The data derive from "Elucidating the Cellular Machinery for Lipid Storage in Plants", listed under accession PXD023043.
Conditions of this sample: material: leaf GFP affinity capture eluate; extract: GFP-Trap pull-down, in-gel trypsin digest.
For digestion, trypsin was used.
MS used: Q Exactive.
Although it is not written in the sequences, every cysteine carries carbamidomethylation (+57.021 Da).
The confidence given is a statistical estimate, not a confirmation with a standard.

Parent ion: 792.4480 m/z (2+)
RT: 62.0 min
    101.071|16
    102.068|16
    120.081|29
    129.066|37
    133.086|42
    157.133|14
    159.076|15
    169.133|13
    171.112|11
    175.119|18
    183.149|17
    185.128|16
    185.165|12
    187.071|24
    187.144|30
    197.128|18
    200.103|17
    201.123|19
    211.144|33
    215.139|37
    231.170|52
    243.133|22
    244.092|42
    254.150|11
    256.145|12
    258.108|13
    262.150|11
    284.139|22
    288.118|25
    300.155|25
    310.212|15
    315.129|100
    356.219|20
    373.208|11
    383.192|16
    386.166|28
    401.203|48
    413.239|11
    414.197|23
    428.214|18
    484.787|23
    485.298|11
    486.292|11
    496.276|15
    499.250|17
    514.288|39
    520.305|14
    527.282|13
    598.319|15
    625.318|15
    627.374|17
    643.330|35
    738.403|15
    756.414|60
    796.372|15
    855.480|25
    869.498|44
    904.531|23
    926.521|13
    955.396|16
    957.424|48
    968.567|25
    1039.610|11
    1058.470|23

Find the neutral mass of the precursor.
1582.881 Da. Working: subtract the proton mass 1.00728 from the m/z, then multiply by 2.

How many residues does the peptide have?
Peptide length = 16 residues.

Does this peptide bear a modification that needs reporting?
No modification to report.

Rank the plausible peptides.
ITGEILEIVAGADALV (99%)

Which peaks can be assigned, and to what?
- a2, 187.14
- b2-H2O, 197.13
- internal AGA, 200.10
- b2, 215.14
- y2, 231.17
- internal GAD, 244.09
- b3-H2O, 254.15
- internal ADA, 258.11
- internal TGE, 288.12
- internal GEI, 300.16
- internal AGAD, 315.13
- internal EIL, 356.22
- a4, 373.21
- b4-H2O, 383.19
- b4, 401.20
- internal GEIL, 413.24
- a5, 486.29
- b5-H2O, 496.28
- b5, 514.29
- y6-H2O, 527.28
- y7-H2O, 598.32
- b6, 627.37
- b7-H2O, 738.40
- b7, 756.41
- b8, 869.50
- b9, 968.57
- b10, 1039.61

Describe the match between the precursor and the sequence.
Error in ppm: -0.2 (calculated m/z 792.4482).